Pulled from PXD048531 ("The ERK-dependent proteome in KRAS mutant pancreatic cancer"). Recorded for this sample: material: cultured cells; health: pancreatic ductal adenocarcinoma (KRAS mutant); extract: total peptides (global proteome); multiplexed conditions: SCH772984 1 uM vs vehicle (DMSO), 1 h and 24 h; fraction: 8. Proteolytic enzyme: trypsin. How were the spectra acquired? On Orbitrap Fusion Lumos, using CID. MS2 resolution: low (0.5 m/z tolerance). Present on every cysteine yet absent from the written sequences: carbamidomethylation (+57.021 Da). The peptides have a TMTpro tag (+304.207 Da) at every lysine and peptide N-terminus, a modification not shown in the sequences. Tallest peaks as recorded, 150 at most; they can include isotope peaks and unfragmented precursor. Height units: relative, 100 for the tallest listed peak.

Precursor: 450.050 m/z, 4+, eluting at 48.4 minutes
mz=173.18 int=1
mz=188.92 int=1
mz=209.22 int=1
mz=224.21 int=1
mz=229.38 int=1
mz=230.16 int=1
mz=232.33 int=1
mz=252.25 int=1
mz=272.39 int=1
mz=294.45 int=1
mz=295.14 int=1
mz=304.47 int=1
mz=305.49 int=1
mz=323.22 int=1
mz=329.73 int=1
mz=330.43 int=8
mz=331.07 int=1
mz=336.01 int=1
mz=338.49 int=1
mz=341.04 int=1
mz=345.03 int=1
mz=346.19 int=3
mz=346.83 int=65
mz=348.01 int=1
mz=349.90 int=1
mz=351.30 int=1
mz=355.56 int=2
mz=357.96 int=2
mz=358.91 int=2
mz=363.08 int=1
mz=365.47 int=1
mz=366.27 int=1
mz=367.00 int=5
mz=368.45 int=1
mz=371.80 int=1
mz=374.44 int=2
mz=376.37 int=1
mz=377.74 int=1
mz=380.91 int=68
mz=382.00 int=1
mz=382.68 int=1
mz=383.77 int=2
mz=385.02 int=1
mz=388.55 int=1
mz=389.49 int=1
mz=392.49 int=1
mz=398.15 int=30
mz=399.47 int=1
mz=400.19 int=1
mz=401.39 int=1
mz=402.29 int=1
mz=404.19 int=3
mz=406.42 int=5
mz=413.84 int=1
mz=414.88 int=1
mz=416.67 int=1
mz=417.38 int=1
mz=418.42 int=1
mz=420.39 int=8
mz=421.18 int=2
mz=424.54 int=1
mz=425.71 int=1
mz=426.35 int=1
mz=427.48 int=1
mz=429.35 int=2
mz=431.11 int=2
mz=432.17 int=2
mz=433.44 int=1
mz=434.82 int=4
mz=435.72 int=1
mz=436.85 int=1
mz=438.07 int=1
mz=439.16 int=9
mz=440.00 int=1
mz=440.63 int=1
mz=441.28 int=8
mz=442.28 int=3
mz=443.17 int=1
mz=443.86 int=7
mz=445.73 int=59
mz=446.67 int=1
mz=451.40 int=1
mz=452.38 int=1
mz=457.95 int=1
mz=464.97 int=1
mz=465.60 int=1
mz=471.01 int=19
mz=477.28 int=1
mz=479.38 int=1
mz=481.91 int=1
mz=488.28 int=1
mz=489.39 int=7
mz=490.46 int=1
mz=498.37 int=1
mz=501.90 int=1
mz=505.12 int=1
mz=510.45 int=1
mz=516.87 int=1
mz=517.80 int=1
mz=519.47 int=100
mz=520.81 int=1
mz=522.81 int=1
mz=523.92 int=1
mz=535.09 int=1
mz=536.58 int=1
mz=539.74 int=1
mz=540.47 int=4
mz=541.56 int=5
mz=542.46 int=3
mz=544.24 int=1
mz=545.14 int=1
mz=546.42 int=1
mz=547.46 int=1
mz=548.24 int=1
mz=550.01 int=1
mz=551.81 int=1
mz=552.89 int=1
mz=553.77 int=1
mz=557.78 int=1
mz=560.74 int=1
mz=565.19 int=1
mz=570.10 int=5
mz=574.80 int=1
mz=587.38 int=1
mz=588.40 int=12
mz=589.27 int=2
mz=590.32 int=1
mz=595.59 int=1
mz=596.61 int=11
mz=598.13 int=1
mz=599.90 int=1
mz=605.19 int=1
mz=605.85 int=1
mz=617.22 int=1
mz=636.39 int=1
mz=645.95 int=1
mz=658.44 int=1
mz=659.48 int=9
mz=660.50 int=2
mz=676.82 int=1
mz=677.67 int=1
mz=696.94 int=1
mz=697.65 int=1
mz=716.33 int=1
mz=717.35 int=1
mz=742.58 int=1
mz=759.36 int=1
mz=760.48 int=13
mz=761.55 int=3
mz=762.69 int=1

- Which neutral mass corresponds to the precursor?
  (m/z − 1.00728) × 4 = 1796.171 Da.

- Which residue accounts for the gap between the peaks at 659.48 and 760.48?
  The peaks are 101.00 apart, matching threonine (T) with residue mass 101.05.

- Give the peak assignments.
  330.43 [b4 2+], 346.83 [y4 3+], 380.91 [b5 2+], 420.39 [b6-H2O 2+], 429.35 [b6 2+], 445.73 [parent-H2O 4+], 471.01 [y3 2+], 489.39 [b2], 490.46 [b2 isotope], 519.47 [y4 2+], 570.10 [y5 2+], 588.40 [b3], 589.27 [b3 isotope], 596.61 [y6-H2O 2+], 659.48 [b4], 660.50 [b4 isotope], 760.48 [b5], 761.55 [b5 isotope]

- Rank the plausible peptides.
  ALVATPGKK, near certain